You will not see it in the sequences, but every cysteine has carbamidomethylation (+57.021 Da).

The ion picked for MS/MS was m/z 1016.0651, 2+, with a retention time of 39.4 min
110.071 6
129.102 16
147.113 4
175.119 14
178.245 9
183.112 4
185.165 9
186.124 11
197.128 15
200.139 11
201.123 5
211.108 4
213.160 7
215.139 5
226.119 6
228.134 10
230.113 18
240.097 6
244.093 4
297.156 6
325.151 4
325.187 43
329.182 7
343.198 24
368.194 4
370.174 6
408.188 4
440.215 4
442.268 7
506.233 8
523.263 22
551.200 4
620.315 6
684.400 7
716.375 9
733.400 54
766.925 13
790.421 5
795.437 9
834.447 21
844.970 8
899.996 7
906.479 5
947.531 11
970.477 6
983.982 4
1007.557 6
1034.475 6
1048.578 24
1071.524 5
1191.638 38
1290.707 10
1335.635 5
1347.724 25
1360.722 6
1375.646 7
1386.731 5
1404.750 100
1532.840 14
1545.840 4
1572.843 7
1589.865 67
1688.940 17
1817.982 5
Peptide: ITQVGKGGVE[Methyl]TLTPISFNR
Confidence: fairly confident, 90%
PTMs: methylation on E10; Precursor error: -0.2 ppm; Share of listed intensity explained: 80%; Cleavages seen: 14 of 18; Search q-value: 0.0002; Measured neutral mass: 2030.116 Da
Ion assignments: 175.12 is y1, 183.11 is internal IS-H2O, 186.12 is internal GK, 197.13 is b2-H2O, 200.14 is internal QV-CO, 201.12 is internal IS, 215.14 is b2, 228.13 is internal QV, 230.11 is internal TQ, 325.19 is b3-H2O, 329.18 is internal TQV, 343.20 is b3, 442.27 is b4, 506.23 is y4-NH3, 523.26 is y4, 684.40 is b7, 716.38 is y6-NH3, 733.40 is y6, 766.93 is y14^2, 795.44 is y15^2, 834.45 is y7, 844.97 is y16^2, 900.00 is y17-H2O^2, 947.53 is y8, 1007.56 is precursor-NH3^2, 1048.58 is y9, 1191.64 is y10, 1290.71 is y11, 1347.72 is y12, 1386.73 is y13-H2O, 1404.75 is y13, 1532.84 is y14, 1572.84 is y15-NH3, 1589.87 is y15, 1688.94 is y16

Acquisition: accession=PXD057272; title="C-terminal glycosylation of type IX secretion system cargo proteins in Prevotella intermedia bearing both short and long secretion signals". The sample originates from Prevotella intermedia ATCC 25611 = DSM 20706. Sample details: strain: ATCC 25611; medium: brain-heart infusion and tryptic soy broth with hemin, vitamin K and cysteine; time: 24 h growth. The protease used was trypsin. Instrument = Orbitrap Fusion Lumos.